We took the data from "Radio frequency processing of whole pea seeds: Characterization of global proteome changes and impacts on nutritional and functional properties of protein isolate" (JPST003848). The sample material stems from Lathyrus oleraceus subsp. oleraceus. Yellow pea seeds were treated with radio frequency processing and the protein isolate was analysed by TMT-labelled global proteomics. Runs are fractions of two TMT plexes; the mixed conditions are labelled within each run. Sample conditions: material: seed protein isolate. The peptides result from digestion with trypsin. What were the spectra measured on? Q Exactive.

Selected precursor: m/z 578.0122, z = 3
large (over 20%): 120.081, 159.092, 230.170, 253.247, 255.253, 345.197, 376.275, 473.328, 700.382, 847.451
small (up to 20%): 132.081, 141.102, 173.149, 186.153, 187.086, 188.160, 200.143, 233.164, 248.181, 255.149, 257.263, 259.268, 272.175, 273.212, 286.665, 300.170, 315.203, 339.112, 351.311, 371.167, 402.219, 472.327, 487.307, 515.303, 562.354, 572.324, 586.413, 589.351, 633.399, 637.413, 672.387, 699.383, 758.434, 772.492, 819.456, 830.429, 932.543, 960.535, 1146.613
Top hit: [TMT6plex]-N[Deamidated]GIGQFLWLPK[TMT6plex]
Assignment confidence: high
Elemental formula: C78[13C]8H132N16[15N]2O19; Calculated monoisotopic mass: 1731.0125 Da; Share of listed intensity explained: 78%; Residues the ladder does not order: none
Peak annotations:
376.275 y1+ +K[TMT6plex]
473.328 y2+ +P
586.413 y3+ +L
772.492 y4+ +W
345.197 b1+ +[TMT6plex]-N[Deamidated]
402.219 b2+ +G
515.303 b3+ +I
572.324 b4+ +G
700.382 b5+ +Q
847.451 b6+ +F
960.535 b7+ +L
1146.613 b8+ +W
830.429 b6-NH3+
487.307 a3+
672.387 a5+
819.456 a6+
932.543 a7+
272.175 int. LW-CO
300.170 int. LW
120.081 immonium F
159.092 immonium W
230.170 tag ion